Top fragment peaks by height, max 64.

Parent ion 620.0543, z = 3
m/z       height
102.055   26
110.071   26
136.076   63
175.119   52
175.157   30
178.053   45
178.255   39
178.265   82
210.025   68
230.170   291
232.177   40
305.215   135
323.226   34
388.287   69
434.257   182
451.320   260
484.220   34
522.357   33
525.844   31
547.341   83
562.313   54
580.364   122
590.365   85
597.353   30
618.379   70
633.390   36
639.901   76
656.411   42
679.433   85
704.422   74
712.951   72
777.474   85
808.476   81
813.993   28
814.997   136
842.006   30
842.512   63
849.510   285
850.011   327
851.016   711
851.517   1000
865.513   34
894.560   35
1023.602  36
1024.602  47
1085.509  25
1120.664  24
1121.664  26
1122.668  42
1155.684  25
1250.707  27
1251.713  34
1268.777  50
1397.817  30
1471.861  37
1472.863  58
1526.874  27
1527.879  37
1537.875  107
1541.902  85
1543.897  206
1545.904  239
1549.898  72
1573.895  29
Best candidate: (tmtpro)-ELAK(tmtpro)EVEK(tmtpro) (99%)
Mods: a TMTpro tag on the N-terminus, a TMTpro tag on K4 and a TMTpro tag on K8
Chemical formula: C65[13C]21H147N13[15N]6O24
Calculated monoisotopic mass: 1857.1393 Da
Intensity explained: 22%
From protein: 3-hydroxyisobutyrate dehydrogenase, mitochondrial (Hibadh, Q99L13)
Residues: 141-148
Organism: Mus musculus
Measured neutral mass: 1857.141 Da
Order not fixed by the main ion series: none
Peaks accounted for: imm E (102.055) | tag ion (305.215) | b1+ (434.257) | y1+ (451.320) | b4++ (525.844) | b2+ (547.341) | y2+ (580.364) | b5++ (590.365) | b3+ (618.379) | b6++ (639.901) | y6++ (656.411) | y3+ (679.433) | b7++ (704.422) | y7++ (712.951) | y4+ (808.476)

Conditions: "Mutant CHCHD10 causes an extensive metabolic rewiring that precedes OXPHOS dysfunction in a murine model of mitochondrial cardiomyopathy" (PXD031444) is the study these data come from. The material is from Mus musculus. Proteolysis: trypsin. Instrument = Orbitrap Fusion Lumos; fragmentation = HCD.